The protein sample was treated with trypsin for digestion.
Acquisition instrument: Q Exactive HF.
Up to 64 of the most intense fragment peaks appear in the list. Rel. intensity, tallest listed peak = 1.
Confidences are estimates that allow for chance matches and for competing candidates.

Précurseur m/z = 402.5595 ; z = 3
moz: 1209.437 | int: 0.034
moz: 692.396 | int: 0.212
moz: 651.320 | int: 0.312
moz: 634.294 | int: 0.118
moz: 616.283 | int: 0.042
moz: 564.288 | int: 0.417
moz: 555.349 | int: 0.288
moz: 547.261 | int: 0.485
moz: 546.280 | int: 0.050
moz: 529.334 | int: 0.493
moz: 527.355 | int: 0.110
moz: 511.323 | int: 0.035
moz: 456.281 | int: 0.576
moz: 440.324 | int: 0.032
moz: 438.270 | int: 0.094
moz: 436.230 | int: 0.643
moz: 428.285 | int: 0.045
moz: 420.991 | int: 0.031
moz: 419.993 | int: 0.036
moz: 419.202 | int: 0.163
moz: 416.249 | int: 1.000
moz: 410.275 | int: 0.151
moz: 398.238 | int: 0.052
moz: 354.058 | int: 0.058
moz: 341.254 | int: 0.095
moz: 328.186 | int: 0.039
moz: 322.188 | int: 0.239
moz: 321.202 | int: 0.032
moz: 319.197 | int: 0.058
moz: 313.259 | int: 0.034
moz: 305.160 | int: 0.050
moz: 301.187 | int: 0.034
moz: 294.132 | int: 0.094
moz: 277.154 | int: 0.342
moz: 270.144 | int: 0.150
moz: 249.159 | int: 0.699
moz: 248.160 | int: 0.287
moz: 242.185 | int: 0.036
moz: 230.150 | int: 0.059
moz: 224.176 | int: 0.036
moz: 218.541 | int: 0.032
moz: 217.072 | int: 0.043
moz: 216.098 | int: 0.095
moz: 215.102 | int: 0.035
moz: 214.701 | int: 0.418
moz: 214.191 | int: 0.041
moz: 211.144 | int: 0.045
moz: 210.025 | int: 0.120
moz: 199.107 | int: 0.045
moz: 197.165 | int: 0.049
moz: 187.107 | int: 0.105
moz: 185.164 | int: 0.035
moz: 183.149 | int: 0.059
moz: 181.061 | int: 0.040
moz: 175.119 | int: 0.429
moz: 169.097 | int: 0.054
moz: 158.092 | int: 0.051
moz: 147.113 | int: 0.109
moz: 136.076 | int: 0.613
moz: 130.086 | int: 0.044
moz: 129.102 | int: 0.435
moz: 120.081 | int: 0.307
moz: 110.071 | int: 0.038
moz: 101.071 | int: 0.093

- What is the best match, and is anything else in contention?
  KLVDVSQNFR
Chance of being right: 0.99

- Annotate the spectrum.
  y1 175.119, y2 322.188, y3 436.230, y4 564.288, y5 651.320, b2 242.185, b3 341.254, b4 456.281, b5 555.349, y1-NH3 158.092, y2-NH3 305.160, y3-NH3 419.202, y4-H2O 546.280, y4-NH3 547.261, y5-NH3 634.294, b2-H2O 224.176, b4-H2O 438.270, a2 214.191, a3 313.259, a4 428.285, a5 527.355, internal LVD 328.186, Imm-Q 101.071, Imm-F 120.081

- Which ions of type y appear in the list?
  y1, y2, y3, y4 and y5.

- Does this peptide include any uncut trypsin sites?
  Yes, 1; the enzyme did not cut after K1.

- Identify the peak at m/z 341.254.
  m/z: 341.254 | Ion: b3 | Description: the first 3 residues (KLV), charge 1+

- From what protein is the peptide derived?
  DNA-directed RNA polymerase subunit beta' (rpoC, B9L7J7, Nautilia profundicola), residues 779 to 788.